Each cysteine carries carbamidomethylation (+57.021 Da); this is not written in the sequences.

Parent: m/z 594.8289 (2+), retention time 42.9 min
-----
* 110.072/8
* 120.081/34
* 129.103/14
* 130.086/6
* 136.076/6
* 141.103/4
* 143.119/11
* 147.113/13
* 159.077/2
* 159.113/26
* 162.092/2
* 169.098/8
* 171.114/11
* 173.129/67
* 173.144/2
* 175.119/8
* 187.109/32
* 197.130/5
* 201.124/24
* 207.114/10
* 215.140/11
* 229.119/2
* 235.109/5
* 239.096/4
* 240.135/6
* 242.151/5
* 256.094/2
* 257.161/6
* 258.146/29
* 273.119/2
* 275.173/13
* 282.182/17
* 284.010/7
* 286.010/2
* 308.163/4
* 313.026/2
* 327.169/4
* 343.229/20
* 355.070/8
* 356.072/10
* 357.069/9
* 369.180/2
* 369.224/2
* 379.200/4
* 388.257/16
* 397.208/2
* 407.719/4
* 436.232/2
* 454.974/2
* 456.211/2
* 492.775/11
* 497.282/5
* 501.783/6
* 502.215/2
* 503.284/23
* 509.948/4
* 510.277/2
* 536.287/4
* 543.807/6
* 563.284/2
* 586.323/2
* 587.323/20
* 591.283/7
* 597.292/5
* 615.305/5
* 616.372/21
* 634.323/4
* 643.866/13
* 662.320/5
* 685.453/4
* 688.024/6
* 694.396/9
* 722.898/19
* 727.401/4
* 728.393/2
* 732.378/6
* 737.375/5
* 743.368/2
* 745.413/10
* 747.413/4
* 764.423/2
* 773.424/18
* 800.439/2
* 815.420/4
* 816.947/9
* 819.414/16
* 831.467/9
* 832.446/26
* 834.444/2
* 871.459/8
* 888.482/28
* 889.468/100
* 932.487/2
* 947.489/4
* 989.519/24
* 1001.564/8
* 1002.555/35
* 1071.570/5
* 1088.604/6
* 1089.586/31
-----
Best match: VSLGSQ(+0.98)IDLQK (0.99)
PTMs: deamidation on Q6
Chemical formula: C51H89N13O19
Monoisotopic mass: 1187.6398 Da
Cleavages seen: 10 of 10
Source protein: Protein cordon-bleu (COBL, O75128)
Protein's organism: Homo sapiens
Labelled peaks:
ion	m/z
y1-H2O	129.103
y1-NH3	130.086
LG-CO internal	143.119
y1	147.113
a2	159.113
b2-H2O	169.098
LG internal	171.114
SL-CO internal	173.129
b2	187.109
SL internal	201.124
ID internal	229.119
LQ internal	242.151
y2-H2O	257.161
y2-NH3	258.146
y2	275.173
b3-H2O	282.182
y3	388.257
y7-H2O++	407.719
y8-H2O++	436.232
y9-H2O++	492.775
y9++	501.783
y4	503.284
y10-H2O++	536.287
p-NH3++	586.323
y5	616.372
y6-H2O	727.401
y6-NH3	728.393
y6	745.413
y7-NH3	815.420
y7	832.446
y8-H2O	871.459
y8	889.468
y9	1002.555
y10-H2O	1071.570
y10	1089.586

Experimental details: Source organism: Homo sapiens. Digestion was done with trypsin. Ions fragmented via HCD.